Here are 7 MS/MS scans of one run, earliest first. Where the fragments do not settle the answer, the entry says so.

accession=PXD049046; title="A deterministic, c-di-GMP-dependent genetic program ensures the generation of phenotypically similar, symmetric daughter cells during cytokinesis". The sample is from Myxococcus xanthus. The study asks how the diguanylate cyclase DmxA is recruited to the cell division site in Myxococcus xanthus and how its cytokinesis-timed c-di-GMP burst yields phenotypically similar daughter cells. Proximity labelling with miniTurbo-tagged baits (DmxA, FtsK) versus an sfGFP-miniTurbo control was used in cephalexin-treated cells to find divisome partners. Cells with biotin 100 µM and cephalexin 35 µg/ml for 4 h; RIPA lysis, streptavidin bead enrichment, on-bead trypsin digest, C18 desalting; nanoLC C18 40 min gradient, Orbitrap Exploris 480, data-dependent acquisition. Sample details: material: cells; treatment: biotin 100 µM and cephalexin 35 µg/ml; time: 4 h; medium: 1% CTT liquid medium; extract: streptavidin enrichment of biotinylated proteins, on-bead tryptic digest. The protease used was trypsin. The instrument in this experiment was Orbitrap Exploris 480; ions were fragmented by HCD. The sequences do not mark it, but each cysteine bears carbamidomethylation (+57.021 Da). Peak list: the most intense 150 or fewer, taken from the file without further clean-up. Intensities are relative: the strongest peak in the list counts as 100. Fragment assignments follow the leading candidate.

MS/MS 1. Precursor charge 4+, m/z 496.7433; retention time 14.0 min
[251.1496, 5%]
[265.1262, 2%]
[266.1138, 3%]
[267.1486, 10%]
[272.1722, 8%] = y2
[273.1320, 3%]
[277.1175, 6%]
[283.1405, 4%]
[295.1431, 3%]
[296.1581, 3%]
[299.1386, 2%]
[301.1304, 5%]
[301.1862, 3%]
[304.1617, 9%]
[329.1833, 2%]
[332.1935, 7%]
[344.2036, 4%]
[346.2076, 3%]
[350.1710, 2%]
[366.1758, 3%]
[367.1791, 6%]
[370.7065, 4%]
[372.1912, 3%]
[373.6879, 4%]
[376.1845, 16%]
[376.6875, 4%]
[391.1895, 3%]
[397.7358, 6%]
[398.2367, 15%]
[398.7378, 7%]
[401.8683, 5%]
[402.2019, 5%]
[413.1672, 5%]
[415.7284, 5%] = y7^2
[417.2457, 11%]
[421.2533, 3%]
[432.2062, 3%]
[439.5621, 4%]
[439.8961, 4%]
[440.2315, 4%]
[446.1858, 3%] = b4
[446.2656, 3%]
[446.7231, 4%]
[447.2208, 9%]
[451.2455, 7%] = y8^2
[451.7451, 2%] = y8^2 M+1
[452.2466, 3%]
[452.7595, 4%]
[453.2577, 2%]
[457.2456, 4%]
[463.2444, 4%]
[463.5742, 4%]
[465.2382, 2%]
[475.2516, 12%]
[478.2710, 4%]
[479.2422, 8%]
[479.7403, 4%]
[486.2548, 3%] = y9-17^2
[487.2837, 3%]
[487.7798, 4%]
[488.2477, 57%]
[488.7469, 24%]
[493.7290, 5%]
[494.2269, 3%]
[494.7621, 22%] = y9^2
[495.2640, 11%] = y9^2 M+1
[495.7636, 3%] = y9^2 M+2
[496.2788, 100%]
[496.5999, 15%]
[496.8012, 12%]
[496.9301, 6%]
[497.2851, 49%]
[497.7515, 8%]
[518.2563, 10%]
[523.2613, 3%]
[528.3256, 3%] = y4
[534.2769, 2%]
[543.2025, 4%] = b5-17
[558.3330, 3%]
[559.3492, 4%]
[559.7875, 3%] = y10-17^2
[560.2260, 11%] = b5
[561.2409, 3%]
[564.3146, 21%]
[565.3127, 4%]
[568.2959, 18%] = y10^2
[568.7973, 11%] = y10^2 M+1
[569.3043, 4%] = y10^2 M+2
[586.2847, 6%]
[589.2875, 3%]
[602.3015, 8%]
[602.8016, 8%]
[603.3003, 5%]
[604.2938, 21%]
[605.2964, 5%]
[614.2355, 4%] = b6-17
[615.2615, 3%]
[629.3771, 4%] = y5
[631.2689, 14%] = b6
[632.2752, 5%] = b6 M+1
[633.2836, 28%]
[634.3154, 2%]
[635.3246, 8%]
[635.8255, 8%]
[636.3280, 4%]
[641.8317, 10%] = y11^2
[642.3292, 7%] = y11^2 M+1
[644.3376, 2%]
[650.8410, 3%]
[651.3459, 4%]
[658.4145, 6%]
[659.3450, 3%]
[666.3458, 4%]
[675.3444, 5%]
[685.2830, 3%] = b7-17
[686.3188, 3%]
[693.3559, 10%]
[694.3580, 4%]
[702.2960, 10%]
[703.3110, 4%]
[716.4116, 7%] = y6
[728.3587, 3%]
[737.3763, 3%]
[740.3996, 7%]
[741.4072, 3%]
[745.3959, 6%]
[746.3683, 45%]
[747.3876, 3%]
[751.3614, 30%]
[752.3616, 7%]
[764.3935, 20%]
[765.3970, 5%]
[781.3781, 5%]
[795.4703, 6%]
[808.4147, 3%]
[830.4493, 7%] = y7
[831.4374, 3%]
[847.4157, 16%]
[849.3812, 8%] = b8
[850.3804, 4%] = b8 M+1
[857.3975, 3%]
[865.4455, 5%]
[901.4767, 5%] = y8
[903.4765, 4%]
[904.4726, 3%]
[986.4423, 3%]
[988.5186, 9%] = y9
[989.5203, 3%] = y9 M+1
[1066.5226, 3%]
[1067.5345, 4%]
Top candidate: KDSDNAAFFSANSTQKPR (confidence 99%)
Elemental formula: C84H130N26O30

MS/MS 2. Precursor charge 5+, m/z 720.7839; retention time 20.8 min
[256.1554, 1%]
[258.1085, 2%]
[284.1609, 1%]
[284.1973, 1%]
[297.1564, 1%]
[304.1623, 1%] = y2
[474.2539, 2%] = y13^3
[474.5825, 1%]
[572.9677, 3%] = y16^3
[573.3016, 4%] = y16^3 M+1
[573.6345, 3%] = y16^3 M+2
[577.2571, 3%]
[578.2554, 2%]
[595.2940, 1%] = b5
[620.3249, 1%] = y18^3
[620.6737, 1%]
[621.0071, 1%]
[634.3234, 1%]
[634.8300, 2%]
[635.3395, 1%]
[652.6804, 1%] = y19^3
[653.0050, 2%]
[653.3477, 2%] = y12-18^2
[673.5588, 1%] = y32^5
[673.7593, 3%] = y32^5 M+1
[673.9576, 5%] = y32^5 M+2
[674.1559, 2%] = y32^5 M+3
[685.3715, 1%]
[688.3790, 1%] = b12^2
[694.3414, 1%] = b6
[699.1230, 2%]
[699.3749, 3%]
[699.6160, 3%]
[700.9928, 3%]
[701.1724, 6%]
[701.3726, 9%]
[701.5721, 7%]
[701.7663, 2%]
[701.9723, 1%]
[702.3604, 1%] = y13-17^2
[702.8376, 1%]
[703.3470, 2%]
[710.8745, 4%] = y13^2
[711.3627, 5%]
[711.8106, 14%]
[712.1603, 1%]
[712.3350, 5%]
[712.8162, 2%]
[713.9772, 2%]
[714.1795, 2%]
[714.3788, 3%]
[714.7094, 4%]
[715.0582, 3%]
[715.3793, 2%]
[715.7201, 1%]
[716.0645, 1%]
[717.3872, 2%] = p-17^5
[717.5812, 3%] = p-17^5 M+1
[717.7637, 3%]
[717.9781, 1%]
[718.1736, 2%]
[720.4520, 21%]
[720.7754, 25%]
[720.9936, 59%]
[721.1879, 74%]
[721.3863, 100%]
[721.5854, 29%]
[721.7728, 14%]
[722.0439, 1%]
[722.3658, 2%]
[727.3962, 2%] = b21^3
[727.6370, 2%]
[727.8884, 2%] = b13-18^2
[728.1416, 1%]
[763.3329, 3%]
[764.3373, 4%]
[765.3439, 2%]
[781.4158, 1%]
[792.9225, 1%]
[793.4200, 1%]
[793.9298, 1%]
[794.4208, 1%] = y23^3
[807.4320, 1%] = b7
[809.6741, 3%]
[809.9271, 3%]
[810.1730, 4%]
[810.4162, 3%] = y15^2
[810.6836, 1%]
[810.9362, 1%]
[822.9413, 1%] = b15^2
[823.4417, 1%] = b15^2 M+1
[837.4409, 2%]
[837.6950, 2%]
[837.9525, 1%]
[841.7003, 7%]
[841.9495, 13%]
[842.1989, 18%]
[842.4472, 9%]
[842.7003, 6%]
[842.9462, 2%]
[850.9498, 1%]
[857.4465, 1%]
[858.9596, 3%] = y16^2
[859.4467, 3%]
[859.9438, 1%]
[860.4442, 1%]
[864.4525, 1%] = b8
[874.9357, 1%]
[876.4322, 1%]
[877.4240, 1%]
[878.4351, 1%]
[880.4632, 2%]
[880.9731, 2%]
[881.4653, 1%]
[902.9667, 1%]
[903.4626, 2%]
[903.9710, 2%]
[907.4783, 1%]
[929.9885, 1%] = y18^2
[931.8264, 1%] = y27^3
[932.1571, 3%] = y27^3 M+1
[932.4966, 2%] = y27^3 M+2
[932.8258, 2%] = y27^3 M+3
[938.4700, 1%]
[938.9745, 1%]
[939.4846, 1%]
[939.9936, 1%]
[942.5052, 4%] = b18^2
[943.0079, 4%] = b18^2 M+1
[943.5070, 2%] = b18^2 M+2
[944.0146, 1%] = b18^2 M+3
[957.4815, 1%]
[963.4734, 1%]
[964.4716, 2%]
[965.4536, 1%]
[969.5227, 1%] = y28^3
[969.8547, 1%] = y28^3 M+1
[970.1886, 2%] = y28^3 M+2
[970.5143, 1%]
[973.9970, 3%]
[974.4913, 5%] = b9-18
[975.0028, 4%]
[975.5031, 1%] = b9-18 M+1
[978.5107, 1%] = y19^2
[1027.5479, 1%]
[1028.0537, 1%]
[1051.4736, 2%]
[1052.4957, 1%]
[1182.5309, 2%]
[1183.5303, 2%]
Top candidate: VHKDDVLGQLNRPATPAAPAQPAGPRPNAAREER (confidence 90%)
Elemental formula: C153H251N53O48

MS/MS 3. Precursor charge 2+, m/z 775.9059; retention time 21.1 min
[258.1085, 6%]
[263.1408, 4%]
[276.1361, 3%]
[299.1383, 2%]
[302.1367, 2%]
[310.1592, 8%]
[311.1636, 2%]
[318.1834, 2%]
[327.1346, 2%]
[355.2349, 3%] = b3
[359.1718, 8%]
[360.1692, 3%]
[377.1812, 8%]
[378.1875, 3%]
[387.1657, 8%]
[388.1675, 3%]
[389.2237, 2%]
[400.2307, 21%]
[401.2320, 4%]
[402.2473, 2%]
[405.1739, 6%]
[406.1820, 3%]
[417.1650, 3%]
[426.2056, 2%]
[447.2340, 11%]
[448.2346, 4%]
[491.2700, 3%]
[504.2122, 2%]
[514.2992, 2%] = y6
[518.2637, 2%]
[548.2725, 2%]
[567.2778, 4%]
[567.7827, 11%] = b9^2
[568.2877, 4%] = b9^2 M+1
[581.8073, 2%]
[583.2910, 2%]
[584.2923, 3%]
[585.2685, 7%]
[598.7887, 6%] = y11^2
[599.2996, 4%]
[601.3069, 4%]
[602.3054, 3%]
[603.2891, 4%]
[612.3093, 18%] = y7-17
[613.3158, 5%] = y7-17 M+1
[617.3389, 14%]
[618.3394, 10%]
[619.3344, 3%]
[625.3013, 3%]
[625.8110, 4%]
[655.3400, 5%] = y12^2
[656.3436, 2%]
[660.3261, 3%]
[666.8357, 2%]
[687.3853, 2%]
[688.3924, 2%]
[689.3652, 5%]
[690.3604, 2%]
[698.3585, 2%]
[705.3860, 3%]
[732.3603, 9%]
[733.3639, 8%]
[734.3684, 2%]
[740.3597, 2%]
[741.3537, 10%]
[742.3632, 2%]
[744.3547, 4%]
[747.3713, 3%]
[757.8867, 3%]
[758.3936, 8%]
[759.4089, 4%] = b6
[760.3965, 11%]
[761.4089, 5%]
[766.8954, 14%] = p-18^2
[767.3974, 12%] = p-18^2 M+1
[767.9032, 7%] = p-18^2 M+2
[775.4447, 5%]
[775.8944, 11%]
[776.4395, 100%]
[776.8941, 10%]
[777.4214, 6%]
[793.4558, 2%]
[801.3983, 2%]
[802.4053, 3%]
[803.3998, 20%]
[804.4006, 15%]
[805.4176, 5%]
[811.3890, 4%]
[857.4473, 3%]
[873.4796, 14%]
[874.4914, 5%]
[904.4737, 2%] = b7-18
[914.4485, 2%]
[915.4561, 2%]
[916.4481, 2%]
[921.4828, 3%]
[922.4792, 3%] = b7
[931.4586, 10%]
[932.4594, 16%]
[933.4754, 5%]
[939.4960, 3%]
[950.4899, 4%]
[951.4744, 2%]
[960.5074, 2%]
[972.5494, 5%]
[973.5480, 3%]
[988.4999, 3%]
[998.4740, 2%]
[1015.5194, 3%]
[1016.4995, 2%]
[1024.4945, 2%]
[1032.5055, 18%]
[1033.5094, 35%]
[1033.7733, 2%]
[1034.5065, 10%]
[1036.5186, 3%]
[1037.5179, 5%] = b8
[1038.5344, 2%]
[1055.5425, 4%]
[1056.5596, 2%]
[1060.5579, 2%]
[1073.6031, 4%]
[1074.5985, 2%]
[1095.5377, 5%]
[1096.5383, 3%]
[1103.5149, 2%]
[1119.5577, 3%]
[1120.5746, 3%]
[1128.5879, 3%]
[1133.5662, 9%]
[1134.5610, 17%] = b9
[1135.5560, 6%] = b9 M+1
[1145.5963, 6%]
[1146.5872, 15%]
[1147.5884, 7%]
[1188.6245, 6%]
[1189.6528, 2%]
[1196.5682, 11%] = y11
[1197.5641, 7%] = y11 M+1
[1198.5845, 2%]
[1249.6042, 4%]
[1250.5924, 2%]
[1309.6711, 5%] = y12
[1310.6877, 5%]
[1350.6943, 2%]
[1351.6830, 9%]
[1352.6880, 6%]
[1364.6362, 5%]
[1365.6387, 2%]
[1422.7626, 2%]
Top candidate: AK(+42.01)LFAWYDPGAAAK (confidence 70%); alternatively (+42.01)-AKLFAWYDPGAAAK (confidence 15%)

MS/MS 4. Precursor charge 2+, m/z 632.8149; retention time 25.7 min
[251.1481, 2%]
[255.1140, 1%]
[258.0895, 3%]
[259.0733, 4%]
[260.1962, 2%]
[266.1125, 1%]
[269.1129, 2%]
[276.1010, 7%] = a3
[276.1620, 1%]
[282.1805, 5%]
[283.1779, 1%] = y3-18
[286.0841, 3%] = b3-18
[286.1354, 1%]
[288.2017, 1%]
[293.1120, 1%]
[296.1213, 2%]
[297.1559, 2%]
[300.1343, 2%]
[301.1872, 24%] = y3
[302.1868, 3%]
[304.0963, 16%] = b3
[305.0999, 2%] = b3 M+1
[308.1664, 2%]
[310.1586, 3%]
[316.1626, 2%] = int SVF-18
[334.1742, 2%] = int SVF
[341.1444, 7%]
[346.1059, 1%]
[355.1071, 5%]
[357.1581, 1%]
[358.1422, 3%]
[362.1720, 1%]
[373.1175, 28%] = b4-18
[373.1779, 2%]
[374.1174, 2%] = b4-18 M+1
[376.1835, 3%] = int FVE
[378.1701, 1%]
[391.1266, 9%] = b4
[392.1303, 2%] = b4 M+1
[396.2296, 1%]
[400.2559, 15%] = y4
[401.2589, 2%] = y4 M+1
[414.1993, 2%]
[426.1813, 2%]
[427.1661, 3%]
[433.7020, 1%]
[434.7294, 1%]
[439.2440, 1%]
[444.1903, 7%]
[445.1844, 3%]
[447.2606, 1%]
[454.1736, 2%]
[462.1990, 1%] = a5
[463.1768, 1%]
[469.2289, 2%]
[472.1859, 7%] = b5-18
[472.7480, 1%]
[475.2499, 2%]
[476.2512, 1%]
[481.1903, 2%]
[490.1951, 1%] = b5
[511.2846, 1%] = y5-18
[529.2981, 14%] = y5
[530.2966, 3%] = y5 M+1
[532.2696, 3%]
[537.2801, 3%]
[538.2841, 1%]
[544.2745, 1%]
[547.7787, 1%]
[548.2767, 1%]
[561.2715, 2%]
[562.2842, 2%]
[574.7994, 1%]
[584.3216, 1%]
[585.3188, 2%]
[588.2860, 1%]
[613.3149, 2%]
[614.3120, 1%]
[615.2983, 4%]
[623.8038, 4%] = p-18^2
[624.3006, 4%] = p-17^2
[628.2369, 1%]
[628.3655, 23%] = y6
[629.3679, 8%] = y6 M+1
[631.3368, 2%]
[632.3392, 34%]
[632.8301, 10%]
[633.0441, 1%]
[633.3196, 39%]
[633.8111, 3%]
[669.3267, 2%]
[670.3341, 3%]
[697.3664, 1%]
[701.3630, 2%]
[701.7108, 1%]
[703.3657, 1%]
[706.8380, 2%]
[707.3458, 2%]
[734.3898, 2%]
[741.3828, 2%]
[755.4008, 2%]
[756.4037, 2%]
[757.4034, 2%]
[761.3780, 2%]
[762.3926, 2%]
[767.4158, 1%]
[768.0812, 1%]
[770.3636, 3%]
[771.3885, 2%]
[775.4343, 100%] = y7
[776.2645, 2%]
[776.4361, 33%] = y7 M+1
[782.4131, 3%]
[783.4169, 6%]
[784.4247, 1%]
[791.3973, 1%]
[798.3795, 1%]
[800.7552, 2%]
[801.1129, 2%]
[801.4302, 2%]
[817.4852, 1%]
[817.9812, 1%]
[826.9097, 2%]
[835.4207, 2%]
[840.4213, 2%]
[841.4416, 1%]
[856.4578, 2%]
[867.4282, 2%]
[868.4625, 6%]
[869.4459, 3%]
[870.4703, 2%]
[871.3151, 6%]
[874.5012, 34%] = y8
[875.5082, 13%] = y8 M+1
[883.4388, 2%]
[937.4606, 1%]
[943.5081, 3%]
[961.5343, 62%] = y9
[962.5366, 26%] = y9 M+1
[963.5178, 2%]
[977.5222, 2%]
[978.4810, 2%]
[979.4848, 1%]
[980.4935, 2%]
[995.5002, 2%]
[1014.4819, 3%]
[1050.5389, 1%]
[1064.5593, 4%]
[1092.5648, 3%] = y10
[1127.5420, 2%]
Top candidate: DGMSVFVEVGPK (confidence 99%)
Elemental formula: C56H89N13O18S

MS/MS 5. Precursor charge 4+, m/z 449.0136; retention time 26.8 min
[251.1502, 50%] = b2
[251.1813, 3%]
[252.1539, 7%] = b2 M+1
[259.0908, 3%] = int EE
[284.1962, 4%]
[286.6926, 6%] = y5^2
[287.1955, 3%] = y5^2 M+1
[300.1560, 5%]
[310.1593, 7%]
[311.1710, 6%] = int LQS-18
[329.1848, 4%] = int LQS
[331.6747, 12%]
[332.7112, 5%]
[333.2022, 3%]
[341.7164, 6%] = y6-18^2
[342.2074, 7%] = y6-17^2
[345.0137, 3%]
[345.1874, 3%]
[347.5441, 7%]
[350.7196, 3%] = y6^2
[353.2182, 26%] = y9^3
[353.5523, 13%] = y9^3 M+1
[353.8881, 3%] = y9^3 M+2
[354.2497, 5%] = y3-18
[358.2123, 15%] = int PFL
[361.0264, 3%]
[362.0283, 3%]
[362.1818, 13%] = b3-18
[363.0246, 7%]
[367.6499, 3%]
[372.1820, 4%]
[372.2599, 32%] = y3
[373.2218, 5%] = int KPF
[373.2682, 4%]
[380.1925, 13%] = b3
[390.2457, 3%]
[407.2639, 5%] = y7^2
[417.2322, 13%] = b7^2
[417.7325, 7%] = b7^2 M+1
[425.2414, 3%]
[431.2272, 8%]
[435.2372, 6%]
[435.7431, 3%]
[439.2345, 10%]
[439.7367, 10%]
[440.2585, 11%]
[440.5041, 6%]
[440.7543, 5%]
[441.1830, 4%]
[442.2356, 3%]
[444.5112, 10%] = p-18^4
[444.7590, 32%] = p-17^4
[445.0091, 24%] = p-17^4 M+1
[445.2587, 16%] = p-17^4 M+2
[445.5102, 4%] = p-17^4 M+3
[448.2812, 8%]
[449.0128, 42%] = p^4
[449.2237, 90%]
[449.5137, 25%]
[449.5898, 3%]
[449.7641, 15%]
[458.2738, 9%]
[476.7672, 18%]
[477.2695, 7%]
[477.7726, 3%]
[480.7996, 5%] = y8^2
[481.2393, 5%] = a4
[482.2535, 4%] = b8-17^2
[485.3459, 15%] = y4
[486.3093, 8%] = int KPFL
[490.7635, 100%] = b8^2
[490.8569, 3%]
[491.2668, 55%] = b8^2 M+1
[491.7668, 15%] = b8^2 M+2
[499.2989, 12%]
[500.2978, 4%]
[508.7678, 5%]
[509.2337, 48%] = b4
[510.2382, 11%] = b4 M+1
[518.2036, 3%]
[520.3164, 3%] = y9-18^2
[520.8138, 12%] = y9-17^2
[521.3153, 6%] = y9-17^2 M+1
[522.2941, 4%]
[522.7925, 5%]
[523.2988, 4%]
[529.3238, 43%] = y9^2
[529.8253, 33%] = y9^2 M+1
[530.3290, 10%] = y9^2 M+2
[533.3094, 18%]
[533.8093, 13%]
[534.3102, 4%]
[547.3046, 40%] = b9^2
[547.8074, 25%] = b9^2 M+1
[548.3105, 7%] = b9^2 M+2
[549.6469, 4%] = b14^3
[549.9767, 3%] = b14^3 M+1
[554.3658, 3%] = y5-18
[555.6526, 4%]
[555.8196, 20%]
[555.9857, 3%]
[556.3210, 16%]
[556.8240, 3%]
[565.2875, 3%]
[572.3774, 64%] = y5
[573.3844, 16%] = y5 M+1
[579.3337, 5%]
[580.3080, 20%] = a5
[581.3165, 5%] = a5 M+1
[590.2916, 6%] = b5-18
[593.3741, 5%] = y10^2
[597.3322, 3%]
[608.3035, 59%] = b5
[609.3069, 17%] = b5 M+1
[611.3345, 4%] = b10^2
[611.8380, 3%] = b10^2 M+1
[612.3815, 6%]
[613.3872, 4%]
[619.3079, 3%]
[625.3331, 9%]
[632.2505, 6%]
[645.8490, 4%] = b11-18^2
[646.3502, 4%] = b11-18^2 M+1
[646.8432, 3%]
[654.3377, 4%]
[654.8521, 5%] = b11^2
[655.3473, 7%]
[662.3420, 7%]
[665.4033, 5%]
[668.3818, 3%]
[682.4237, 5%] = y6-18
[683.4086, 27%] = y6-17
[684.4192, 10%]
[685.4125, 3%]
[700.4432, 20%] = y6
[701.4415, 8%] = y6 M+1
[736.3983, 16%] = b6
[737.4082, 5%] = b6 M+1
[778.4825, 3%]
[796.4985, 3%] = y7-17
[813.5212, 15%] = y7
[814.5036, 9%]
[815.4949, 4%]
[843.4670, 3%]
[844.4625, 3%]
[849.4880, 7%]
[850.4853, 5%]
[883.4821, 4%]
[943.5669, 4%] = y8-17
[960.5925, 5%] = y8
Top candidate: HLEEVKPFLQSIKPK (confidence 99%)
Elemental formula: C84H137N21O22

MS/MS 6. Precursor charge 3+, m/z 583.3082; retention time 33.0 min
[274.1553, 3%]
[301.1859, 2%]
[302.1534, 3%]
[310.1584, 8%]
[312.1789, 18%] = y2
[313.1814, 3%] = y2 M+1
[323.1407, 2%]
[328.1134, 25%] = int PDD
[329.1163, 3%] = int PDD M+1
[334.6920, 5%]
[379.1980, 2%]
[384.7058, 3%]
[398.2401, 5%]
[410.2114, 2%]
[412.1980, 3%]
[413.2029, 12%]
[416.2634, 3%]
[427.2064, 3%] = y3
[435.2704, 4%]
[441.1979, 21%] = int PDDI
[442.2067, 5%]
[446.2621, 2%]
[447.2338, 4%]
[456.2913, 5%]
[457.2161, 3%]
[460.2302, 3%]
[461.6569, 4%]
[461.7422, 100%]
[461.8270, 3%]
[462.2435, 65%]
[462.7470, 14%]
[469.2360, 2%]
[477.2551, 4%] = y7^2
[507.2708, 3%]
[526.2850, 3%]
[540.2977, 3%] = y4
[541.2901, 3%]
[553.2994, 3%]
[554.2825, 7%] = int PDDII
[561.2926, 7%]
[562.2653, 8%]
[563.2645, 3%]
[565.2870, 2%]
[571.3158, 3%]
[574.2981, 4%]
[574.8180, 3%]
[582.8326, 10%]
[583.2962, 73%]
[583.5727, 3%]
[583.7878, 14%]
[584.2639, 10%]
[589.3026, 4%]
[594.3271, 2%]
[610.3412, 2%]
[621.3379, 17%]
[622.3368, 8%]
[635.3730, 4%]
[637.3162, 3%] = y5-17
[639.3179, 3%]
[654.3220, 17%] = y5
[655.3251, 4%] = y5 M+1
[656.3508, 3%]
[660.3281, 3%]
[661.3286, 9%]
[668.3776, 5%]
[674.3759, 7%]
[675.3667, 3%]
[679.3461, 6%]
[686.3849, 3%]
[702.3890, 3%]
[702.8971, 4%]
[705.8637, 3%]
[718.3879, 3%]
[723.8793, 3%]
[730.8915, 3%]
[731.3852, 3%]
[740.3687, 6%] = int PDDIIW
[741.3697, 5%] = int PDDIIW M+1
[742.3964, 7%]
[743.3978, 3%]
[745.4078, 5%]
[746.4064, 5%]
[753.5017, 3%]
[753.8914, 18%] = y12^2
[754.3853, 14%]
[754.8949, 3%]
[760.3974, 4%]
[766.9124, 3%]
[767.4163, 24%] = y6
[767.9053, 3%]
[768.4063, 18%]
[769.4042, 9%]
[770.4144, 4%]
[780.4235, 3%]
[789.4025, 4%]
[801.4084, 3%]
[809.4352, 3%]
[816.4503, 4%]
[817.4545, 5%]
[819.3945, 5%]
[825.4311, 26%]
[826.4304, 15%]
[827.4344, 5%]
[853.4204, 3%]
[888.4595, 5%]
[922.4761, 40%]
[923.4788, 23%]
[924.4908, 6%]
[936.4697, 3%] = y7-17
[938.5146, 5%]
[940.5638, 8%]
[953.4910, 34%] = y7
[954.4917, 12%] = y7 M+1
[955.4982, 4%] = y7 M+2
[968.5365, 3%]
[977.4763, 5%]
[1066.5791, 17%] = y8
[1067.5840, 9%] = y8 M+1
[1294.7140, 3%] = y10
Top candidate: LQPDDIIWLNLDHR (confidence 99%)
Elemental formula: C79H122N22O23

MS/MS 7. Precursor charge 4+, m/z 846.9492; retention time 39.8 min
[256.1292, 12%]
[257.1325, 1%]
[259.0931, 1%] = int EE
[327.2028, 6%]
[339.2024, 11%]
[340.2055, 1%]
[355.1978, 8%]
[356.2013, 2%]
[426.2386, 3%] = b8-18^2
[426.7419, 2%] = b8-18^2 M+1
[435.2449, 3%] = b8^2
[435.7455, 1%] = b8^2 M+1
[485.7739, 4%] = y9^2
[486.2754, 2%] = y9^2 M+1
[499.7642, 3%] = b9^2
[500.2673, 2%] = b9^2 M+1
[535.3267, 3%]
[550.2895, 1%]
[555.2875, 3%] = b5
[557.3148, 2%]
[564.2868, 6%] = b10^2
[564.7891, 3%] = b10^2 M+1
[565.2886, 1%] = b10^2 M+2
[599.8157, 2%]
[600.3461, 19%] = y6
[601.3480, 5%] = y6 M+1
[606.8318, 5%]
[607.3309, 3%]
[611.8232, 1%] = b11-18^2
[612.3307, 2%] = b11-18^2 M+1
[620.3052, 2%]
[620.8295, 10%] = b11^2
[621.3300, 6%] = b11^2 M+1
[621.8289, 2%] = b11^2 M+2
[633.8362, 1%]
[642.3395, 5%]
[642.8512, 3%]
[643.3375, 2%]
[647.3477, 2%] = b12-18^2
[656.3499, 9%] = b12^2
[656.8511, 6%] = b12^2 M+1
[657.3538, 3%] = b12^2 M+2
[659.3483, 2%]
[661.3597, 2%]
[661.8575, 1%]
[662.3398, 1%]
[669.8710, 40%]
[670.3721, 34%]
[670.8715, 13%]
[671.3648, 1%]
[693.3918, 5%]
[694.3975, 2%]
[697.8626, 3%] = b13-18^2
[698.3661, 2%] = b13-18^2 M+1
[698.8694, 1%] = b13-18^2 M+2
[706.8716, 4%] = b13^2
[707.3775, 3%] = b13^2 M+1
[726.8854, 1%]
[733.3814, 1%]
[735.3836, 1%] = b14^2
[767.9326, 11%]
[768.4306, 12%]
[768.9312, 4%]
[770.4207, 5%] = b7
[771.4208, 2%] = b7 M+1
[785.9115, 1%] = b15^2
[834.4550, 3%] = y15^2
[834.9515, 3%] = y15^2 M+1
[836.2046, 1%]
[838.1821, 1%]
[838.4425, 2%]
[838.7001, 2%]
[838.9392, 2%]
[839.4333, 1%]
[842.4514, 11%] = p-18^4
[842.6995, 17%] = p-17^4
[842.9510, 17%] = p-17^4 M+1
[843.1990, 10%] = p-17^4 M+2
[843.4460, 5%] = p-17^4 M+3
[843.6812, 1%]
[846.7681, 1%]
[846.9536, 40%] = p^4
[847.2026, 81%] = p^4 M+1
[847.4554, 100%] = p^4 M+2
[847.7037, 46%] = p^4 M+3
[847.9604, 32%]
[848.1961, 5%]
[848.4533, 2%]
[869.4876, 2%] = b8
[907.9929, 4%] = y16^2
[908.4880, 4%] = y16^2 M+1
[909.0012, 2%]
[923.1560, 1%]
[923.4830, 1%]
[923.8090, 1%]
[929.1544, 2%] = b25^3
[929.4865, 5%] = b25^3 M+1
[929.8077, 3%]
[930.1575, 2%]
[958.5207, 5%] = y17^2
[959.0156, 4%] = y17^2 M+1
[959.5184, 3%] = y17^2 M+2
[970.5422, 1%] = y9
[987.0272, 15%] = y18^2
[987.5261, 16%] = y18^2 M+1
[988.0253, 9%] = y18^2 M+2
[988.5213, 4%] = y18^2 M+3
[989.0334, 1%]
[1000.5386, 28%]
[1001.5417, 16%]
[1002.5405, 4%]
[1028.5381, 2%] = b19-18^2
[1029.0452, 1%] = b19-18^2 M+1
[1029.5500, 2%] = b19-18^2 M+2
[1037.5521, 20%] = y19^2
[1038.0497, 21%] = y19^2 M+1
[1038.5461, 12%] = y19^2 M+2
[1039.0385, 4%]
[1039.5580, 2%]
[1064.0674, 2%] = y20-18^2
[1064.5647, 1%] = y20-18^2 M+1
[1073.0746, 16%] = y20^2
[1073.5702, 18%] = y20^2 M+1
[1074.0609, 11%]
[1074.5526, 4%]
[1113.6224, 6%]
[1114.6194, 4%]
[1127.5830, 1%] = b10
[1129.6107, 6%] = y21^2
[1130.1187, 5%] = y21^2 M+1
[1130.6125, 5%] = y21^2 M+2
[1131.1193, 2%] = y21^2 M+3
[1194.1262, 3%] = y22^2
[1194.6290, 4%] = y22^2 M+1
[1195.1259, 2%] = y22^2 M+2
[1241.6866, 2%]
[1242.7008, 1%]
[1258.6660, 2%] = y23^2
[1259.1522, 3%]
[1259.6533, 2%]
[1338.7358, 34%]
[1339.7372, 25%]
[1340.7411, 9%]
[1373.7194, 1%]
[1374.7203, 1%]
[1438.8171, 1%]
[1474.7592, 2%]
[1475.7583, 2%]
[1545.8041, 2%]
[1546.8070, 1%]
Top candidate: RPEATSKVEELATGTFQEVILDRVDPAGVTR (confidence 90%)
Elemental formula: C146H242N42O50